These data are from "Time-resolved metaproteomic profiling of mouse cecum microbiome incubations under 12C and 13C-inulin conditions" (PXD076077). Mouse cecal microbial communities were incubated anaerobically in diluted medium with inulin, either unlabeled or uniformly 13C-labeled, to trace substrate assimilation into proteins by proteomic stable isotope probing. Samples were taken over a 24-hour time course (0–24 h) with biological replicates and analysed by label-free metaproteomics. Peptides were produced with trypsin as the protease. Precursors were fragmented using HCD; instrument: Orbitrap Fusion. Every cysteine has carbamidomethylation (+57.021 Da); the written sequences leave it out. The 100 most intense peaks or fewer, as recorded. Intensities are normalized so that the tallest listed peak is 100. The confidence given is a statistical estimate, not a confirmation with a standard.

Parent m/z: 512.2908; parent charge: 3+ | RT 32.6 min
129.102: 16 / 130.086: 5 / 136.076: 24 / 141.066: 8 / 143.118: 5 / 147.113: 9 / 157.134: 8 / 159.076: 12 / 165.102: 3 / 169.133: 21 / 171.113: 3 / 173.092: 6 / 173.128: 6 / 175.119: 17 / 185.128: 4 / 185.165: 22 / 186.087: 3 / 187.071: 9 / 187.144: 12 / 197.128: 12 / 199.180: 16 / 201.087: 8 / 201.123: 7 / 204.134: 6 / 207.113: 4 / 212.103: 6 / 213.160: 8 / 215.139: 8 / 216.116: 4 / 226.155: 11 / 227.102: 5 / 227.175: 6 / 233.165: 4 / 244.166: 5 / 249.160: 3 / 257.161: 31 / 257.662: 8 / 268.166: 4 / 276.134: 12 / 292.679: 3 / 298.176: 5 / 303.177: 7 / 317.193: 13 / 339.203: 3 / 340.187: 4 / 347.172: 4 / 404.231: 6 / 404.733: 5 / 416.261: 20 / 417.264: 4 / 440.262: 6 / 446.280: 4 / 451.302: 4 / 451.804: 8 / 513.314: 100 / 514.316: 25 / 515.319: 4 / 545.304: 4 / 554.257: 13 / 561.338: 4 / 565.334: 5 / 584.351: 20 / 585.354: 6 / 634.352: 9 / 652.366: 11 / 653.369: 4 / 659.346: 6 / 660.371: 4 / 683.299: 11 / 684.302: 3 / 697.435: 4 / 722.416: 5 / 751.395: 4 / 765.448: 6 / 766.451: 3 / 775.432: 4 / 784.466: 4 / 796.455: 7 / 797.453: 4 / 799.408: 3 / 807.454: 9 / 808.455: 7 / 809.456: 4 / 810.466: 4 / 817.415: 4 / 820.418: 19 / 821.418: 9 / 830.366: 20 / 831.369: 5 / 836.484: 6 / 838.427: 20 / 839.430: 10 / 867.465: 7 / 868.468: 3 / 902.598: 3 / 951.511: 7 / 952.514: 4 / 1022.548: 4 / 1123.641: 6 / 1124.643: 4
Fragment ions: y1 at 175.12, y3 at 317.19, y4 at 416.26, y5++ at 257.16, y6 at 584.35, y6++ at 292.68, y7 at 697.44, y8 at 784.47, y11 at 1123.64, b2 at 187.07, b7 at 751.40, b8 at 838.43, b9 at 951.51, b10 at 1022.55, b8-H2O at 820.42, a2 at 159.08, internal APV at 268.17, internal APVA at 339.20, internal PEL at 340.19, internal PKPEL at 565.33, internal PKPELS at 652.37, y5++ isotope at 257.66, y4 isotope at 417.26, y6 isotope at 585.35, internal PKPELS isotope at 653.37, b8-H2O isotope at 821.42, b8 isotope at 839.43, b9 isotope at 952.51, y11 isotope at 1124.64
Proposed peptide: GEPKPELSLAPVAAR
Est. probability: 99%
Other candidates: -
Molecular formula: C68H115N19O21
Theoretical neutral mass: 1533.8515 Da
Error: -0.6 ppm
Bonds covered: 9 of 14
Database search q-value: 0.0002